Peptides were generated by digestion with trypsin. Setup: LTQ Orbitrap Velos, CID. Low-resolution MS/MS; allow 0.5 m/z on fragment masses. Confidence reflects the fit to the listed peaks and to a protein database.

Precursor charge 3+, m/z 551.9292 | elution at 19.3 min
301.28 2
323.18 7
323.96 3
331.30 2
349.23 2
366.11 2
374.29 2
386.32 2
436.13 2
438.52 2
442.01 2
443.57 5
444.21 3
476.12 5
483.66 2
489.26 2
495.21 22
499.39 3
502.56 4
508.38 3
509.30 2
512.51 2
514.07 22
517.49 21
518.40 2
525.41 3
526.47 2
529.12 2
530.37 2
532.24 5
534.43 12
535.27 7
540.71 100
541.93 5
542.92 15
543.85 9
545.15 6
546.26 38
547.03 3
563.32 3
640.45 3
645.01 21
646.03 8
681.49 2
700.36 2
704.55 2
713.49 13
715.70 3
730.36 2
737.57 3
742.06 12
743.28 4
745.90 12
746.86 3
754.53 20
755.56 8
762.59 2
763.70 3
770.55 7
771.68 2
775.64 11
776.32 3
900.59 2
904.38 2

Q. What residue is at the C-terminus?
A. K = lysine.

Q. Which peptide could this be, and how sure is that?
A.
- NGGHYTYSENRVEK (99%)

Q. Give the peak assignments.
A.
366.11 → b4
495.21 → y12 3+
514.07 → y13 3+
529.12 → b5
546.26 → parent-H2O 3+
563.32 → y9 2+
645.01 → y10 2+
713.49 → y11 2+
742.06 → y12 2+
754.53 → b13 2+
770.55 → y13 2+